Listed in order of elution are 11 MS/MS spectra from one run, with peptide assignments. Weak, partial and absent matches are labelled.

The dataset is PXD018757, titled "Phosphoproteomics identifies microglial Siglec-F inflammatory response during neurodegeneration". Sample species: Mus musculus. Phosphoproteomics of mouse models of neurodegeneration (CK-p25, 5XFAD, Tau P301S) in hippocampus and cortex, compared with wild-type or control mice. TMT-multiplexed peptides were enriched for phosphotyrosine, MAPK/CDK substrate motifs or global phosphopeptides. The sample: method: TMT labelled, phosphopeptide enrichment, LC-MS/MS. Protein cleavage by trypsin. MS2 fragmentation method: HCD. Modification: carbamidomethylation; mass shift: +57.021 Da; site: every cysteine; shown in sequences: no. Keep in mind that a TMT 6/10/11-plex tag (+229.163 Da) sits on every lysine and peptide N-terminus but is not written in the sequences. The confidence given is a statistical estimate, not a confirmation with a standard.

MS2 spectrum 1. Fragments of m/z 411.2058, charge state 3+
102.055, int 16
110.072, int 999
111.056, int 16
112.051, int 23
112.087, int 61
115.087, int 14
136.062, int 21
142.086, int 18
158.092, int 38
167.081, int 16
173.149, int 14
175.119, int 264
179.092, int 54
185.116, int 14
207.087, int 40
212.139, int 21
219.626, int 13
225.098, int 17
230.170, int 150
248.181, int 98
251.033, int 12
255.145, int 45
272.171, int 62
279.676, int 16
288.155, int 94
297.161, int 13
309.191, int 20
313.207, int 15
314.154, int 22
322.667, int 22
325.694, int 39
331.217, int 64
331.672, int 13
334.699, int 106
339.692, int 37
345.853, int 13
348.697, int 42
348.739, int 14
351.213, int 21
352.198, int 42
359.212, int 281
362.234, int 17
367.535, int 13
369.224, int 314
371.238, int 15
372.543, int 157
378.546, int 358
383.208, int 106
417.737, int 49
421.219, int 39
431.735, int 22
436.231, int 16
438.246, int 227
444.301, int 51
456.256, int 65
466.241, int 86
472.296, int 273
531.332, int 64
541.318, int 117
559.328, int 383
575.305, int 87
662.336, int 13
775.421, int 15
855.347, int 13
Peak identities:
175.119	y1
272.171	y2
369.224	y3
185.116	y3(2+)
225.098	y5(3+)
359.212	b1
472.296	b2
559.328	b3
348.697	b4(2+)
158.092	y1-NH3
255.145	y2-NH3
351.213	y3-H2O
352.198	y3-NH3
438.246	y4-H3PO4
219.626	y4-H3PO4(2+)
575.305	y5-H3PO4
288.155	y5-H3PO4(2+)
662.336	y6-H3PO4
331.672	y6-H3PO4(2+)
775.421	y7-H3PO4
541.318	b3-H2O
339.692	b4-H2O(2+)
383.208	b5-H3PO4(2+)
431.735	b6-H3PO4(2+)
331.217	a1
444.301	a2
531.332	a3
378.546	prec-H3PO4(3+)
102.055	immonium E
110.072	immonium H
112.087	immonium R-NH3
230.170	intact tag
Suggested sequence: ELSHS[+79.9663]PPR
Confidence: almost certain
Alternative assignments: n/a
Modified residues: phosphorylation on S5
Precursor error: -0.4 ppm
Residues the ladder does not order: none

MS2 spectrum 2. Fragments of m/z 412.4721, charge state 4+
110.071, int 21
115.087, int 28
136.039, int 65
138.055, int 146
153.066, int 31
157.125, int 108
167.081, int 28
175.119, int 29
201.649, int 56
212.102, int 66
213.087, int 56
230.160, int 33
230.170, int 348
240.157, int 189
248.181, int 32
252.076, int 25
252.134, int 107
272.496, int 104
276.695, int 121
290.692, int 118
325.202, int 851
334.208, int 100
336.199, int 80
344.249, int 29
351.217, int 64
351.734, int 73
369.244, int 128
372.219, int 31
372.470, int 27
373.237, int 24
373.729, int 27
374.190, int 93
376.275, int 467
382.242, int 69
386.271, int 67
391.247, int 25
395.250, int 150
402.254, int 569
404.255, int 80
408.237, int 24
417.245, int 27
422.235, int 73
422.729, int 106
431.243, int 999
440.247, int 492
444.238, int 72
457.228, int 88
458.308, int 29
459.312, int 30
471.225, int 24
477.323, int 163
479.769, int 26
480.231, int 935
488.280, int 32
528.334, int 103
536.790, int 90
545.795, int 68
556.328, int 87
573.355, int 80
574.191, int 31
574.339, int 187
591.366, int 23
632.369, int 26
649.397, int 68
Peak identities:
376.275	y1
477.323	y2
591.366	y3
386.271	b1
290.692	b3(2+)
374.190	b4(2+)
480.231	b6(2+)
459.312	y2-H2O
230.160	y2-H2O(2+)
573.355	y3-H2O
574.339	y3-NH3
336.199	y4-NH3(2+)
649.397	b4-H3PO4
325.202	b4-H3PO4(2+)
373.729	b5-H3PO4(2+)
431.243	b6-H3PO4(2+)
471.225	b6-H2O(2+)
479.769	b7-H3PO4(2+)
536.790	b8-H3PO4(2+)
212.102	int(PN)
213.087	int(PD)
574.191	int(PPS[+79.9663]PD)
230.170	intact tag
Suggested sequence: RPPS[+79.9663]PDPNTK
Confidence: almost certain
Alternative assignments: n/a
Modified residues: phosphorylation on S4
Precursor error: -0.1 ppm
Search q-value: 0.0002
Residues the ladder does not order: P5-D6

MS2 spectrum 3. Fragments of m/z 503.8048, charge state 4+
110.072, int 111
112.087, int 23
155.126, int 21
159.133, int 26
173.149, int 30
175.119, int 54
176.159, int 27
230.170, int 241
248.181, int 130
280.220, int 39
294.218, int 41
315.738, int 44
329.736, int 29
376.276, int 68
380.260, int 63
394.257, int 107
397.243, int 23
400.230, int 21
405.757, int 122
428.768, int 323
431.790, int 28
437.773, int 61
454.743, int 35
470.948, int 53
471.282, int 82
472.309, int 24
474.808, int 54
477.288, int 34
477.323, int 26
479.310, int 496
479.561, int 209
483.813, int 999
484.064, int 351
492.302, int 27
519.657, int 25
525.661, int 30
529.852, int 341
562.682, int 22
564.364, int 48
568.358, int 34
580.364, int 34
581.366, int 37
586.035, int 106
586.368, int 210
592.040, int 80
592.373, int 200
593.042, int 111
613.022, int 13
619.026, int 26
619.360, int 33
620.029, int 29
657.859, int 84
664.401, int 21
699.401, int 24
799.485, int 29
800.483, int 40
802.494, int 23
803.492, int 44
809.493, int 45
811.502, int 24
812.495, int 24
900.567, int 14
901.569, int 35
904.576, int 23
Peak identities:
376.276	y1
431.790	y3(2+)
529.852	y5(2+)
294.218	b1(2+)
329.736	b2(2+)
394.257	b3(2+)
564.364	y6-H3PO4(2+)
664.401	y8-H3PO4(2+)
428.768	b4-H3PO4(2+)
479.310	prec-H3PO4(4+)
230.170	intact tag
479.561	prec-H3PO4(4+)+i
Suggested sequence: KAES[+79.9663]PVKEK
Confidence: almost certain
Alternative assignments: n/a
Modified residues: phosphorylation on S4
Precursor error: +0.5 ppm
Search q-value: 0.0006
Residues the ladder does not order: P5-V6, K7-E8

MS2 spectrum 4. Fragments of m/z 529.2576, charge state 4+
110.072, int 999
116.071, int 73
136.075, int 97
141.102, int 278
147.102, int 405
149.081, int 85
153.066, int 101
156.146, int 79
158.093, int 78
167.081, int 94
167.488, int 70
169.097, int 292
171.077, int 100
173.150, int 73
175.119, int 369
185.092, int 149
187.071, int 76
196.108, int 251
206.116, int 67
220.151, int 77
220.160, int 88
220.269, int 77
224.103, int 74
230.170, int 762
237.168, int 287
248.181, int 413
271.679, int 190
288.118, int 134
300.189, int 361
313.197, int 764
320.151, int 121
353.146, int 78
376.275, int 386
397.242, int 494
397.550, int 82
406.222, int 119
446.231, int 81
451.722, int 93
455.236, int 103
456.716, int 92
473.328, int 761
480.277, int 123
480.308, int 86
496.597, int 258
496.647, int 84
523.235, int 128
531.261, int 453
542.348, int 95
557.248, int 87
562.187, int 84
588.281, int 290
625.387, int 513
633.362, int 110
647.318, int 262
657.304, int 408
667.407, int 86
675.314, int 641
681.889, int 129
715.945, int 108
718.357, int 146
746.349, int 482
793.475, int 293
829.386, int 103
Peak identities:
376.275	y1
473.328	y2
237.168	y2(2+)
455.236	y6(2+)
531.261	b3
588.281	b4
675.314	b5
746.349	b6
542.348	y3-H3PO4
271.679	y3-H3PO4(2+)
446.231	y6-H2O(2+)
657.304	b5-H2O
829.386	b7-H2O
647.318	a5
718.357	a6
288.118	int(TDA)
230.170	intact tag
Suggested sequence: EGDGSATTDAAPATS[+79.9663]PK
Confidence: highly likely
Alternative assignments: n/a
Modified residues: phosphorylation on S15
Precursor error: +1.5 ppm
Residues the ladder does not order: E1-D3, T7-A11, P12-S15

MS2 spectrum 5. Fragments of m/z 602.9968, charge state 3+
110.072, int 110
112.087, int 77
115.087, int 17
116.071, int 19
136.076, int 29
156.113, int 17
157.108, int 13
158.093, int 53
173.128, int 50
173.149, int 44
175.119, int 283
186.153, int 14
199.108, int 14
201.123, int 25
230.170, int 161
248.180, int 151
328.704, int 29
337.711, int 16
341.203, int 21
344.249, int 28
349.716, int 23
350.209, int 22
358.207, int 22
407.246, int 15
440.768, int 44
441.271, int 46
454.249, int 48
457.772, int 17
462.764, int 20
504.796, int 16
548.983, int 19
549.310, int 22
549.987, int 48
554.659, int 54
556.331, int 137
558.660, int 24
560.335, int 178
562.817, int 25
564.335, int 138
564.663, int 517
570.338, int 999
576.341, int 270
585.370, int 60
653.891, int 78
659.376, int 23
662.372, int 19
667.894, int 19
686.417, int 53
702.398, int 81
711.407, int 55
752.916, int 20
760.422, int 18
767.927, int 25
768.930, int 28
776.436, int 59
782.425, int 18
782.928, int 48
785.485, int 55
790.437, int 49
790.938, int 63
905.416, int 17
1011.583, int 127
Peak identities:
175.119	y1
585.370	y5
686.417	y6
785.485	y7
457.772	y8(2+)
1011.583	y9
157.108	y1-H2O
158.093	y1-NH3
358.207	y3-NH3
662.372	y12-H3PO4(2+)
349.716	b4-H3PO4(2+)
462.764	b6-H3PO4(2+)
562.817	b8-H3PO4(2+)
667.894	b10-H3PO4(2+)
711.407	b11-H3PO4(2+)
570.338	prec-H3PO4(3+)
112.087	immonium R-NH3
230.170	intact tag
Suggested sequence: RS[+79.9663]SRPEVTPISLR
Confidence: about even
Alternative assignments: RSS[+79.9663]RPEVTPISLR, about even

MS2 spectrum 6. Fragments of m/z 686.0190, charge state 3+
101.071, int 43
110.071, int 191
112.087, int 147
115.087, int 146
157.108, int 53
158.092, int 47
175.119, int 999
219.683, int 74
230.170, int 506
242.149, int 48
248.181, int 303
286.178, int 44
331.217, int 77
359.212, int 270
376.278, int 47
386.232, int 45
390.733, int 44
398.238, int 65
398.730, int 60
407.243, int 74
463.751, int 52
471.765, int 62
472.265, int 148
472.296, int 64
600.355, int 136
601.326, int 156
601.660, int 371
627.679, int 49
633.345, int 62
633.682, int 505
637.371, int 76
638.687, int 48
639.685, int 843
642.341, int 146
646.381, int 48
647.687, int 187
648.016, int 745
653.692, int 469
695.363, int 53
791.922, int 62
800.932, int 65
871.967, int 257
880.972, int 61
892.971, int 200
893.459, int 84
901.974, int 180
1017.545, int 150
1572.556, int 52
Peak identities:
175.119	y1
331.217	y2
359.212	b1
472.296	b2
600.355	b3
157.108	y1-H2O
158.092	y1-NH3
407.243	y7-H3PO4(2+)
471.765	y8-H3PO4(2+)
101.071	immonium Q
112.087	immonium R-NH3
230.170	intact tag
Suggested sequence: EIQSITDESRGS[+79.9663]IRR
Confidence: about even
Alternative assignments: EIQSITDES[+79.9663]RGSIRR, about even; EIQS[+79.9663]ITDESRGSIRR, less likely

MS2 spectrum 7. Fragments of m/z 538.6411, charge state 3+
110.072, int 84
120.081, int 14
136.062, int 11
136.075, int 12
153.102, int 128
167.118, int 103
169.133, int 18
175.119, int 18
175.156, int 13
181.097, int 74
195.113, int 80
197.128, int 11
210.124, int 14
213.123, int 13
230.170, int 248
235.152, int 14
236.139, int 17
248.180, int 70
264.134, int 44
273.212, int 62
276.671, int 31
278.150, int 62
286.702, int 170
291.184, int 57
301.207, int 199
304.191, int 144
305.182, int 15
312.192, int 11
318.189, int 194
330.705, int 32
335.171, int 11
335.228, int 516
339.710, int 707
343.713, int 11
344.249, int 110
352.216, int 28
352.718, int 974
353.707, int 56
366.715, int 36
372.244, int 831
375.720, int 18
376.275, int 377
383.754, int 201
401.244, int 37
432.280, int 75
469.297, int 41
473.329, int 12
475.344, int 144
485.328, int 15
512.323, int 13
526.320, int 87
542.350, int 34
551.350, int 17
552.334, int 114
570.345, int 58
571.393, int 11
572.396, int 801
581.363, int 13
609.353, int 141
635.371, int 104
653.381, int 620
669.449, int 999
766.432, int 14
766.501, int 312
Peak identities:
376.275	y1
475.344	y2
572.396	y3
286.702	y3(2+)
669.449	y4
335.228	y4(2+)
766.501	y5
383.754	y5(2+)
432.280	y6(2+)
301.207	b1
372.244	b2
469.297	b3
570.345	b4
552.334	b4-H2O
653.381	b5-H3PO4
273.212	a1
344.249	a2
542.350	a4
167.118	int(PP-CO)
169.133	int(PV-CO)
195.113	int(PP)
197.128	int(PV)
230.170	intact tag
Suggested sequence: AAPTT[+79.9663]PPPPVK
Confidence: highly likely
Alternative assignments: n/a
Modified residues: phosphorylation on T5
Precursor error: +1.2 ppm
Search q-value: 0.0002
Residues the ladder does not order: none

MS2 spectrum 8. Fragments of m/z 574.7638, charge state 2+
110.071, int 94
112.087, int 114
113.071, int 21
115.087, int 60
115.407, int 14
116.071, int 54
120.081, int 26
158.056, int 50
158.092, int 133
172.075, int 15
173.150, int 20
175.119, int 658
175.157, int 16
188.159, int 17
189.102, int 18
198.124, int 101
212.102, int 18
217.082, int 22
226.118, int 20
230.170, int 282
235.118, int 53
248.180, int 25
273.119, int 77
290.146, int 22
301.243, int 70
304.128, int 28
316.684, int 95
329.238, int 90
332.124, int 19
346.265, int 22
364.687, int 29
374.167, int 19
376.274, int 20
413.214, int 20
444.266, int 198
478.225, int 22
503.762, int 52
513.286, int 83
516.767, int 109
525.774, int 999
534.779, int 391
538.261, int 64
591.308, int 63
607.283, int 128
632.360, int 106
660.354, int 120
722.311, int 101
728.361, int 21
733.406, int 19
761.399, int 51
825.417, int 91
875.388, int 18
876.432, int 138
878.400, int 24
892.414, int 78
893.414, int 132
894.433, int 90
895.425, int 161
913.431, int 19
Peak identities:
175.119	y1
290.146	y2
538.261	y4
329.238	b1
444.266	b2
158.092	y1-NH3
273.119	y2-NH3
374.167	y3-NH3
607.283	y5-H3PO4
722.311	y6-H3PO4
513.286	b3-H3PO4
660.354	b4-H3PO4
761.399	b5-H3PO4
876.432	b6-H3PO4
301.243	a1
525.774	prec-H3PO4(2+)
217.082	int(TD)
112.087	immonium R-NH3
120.081	immonium F
230.170	intact tag
Suggested sequence: VDS[+79.9663]FTDR
Confidence: almost certain
Alternative assignments: n/a
Modified residues: phosphorylation on S3
Precursor error: +1.5 ppm
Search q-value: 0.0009
Residues the ladder does not order: F4-T5

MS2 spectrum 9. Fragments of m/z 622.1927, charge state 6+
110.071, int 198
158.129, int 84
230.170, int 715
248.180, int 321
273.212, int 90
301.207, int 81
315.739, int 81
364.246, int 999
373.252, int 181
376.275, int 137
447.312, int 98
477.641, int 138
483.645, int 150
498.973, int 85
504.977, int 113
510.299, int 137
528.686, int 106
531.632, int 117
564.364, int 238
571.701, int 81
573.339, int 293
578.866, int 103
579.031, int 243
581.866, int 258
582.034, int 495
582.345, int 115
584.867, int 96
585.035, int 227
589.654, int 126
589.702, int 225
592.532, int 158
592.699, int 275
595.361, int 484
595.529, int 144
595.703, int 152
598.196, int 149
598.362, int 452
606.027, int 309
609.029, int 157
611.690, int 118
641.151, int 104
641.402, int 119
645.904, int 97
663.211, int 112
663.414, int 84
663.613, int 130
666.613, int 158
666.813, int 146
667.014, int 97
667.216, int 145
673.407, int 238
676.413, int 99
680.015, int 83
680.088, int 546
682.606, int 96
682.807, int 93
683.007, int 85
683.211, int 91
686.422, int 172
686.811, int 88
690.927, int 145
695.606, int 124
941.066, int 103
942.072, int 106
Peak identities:
376.275	y1
447.312	y2
673.407	y4
564.364	y6(2+)
528.686	y8(3+)
571.701	y9(3+)
680.088	y12(3+)
301.207	b1
364.246	b3-H3PO4(2+)
273.212	a1
230.170	intact tag
Suggested sequence: AKS[+79.9663]PM[+15.9949]PKS[+79.9663]PVEEVKPKPEAK
Confidence: highly likely
Alternative assignments: n/a
Modified residues: phosphorylation on S3, oxidation on M5 and phosphorylation on S8
Precursor error: +4.0 ppm
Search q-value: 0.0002
Residues the ladder does not order: K2-S8, P9-E11, V13-K14, P15-K16, P17-E18

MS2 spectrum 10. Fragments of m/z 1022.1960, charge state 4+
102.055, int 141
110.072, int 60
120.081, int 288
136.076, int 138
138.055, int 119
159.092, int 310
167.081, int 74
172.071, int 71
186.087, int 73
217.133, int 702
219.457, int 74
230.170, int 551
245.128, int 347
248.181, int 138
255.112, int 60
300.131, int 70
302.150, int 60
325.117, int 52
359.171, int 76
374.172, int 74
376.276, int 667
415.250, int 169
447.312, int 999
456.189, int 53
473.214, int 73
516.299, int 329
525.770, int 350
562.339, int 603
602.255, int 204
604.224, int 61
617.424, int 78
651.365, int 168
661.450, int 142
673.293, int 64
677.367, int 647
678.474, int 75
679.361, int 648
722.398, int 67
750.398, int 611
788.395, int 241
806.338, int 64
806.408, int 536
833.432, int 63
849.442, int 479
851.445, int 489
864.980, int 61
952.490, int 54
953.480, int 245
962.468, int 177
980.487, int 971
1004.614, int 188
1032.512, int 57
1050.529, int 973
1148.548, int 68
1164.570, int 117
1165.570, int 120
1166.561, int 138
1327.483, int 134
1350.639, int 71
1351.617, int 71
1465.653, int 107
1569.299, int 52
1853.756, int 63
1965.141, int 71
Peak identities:
376.276	y1
447.312	y2
562.339	y3
677.367	y4
806.408	y5
953.480	y6
1050.529	y7
525.770	y7(2+)
1164.570	y8
415.250	b2
516.299	b3
679.361	b4
750.398	b5
851.445	b6
980.487	b7
1166.561	b8
788.395	y5-H2O
1032.512	y7-H2O
833.432	b6-H2O
962.468	b7-H2O
1148.548	b8-H2O
1465.653	b11-H3PO4
651.365	a4
722.398	a5
952.490	a7
172.071	int(GN)
186.087	int(AN)
217.133	int(PF-CO)
245.128	int(PF)
300.131	int(ANGG)
302.150	int(PFG)
359.171	int(NPF)
374.172	int(PFE)
473.214	int(PFGGN)
602.255	int(PFGGNE)
604.224	int(PFEDD)
102.055	immonium E
120.081	immonium F
136.076	immonium Y
159.092	immonium W
230.170	intact tag
1165.570	y8+i
Suggested sequence: GQTYATEWS[+79.9663]DDESGNPFGGNEANGGANPFEDDAK
Confidence: more likely than not
Alternative assignments: GQTYATEWSDDES[+79.9663]GNPFGGNEANGGANPFEDDAK, less likely

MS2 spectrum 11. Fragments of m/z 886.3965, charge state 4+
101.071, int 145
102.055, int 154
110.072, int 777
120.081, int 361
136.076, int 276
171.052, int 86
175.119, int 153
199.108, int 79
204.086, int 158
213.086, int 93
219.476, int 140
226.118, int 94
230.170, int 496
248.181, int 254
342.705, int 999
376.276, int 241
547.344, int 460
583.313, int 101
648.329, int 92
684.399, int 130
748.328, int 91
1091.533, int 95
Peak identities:
175.119	y1
583.313	y7(2+)
547.344	b3
684.399	b4
342.705	b4(2+)
101.071	immonium Q
102.055	immonium E
110.072	immonium H
120.081	immonium F
136.076	immonium Y
230.170	intact tag
Suggested sequence: FGIHVY[+79.9663]QFPECDSDEDEDFKQQDR
Confidence: about even
Alternative assignments: FGIHVYQFPECDS[+79.9663]DEDEDFKQQDR, less likely